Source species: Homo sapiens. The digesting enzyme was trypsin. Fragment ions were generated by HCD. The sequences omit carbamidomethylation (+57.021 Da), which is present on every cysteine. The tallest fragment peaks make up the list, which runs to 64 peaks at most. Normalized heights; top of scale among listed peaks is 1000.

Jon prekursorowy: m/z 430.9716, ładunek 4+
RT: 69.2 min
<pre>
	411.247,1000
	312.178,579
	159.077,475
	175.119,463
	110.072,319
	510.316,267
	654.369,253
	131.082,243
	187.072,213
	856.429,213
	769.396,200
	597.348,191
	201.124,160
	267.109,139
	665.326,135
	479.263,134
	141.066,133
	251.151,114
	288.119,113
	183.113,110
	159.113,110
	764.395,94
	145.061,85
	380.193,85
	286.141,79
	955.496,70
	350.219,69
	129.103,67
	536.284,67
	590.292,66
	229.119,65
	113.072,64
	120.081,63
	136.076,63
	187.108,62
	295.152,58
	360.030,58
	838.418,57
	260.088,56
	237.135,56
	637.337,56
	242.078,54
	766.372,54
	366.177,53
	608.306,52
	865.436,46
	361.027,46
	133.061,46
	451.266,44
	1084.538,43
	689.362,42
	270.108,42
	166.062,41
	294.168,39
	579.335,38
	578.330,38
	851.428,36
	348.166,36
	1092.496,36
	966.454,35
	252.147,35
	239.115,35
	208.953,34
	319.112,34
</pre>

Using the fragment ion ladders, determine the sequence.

The 4+ precursor ion, m/z 430.9716, has neutral mass 1719.857 Da.

The y ladder begins at 19.018 (water plus a proton) and is read from the C-terminus:
y1 175.119: +156.101 = R
y2 312.178: +137.059 = H
y3 411.247: +99.069 = V
y4 510.316: +99.069 = V
y5 597.348: +87.032 = S
y6 654.369: +57.021 = G
y7 769.396: +115.027 = maybe D
y8 856.429: +87.033 = S
y9 955.496: +99.067 = V
y10 1084.538: +129.042 = E
Step from the final y ion to the whole peptide (MH+): 636.33 = a gap (residues unknown)

Starting from a proton (1.007), the b series reads from the N-terminus:
b2 159.077: +158.070 = a gap that could be A + S, or G + T
b3 288.119: +129.042 = E
b(n) 637.337: +349.218 = a gap (residues unknown)
b(n) 766.372: +129.035 = E
b(n) 865.436: +99.064 = V

Combined: (158.070 Da)E(349.218 Da)EVS(115.027 Da)GSVVHR. These steps give only the mass of each gap.

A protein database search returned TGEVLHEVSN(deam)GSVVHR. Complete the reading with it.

Gap 158.070 -> TG (158.069)
Gap 349.218 -> VLH (349.211)
Gap 115.027 -> N(deam) (115.027)
Total: 1719.854 Da calculated, 1719.857 Da from the precursor.

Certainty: 0.99
Labelled peaks: 110.072 = Imm-H, 131.082 = a2, 141.066 = b2-H2O, 145.061 = GS internal, 159.077 = b2, 159.113 = VS-CO internal, 175.119 = y1, 187.072 = GE internal, 187.108 = VS internal, 201.124 = EV-CO internal, 229.119 = EV internal, 237.135 = VH internal, 239.115 = HE-CO internal, 242.078 = SN(deam)G-H2O internal, 251.151 = LH internal, 260.088 = SN(deam)G internal, 267.109 = HE internal, 270.108 = b3-H2O, 286.141 = GEV internal, 288.119 = b3, 294.168 = y2-H2O, 295.152 = y2-NH3, 312.178 = y2, 348.166 = HEV-H2O internal, 350.219 = VLH internal, 366.177 = HEV internal, 380.193 = LHE internal, 411.247 = y3, 479.263 = EVLH internal, 510.316 = y4, 579.335 = y5-H2O, 597.348 = y5, 637.337 = b6, 654.369 = y6, 766.372 = b7, 769.396 = y7, 838.418 = y8-H2O, 856.429 = y8, 865.436 = b8, 955.496 = y9, 1084.538 = y10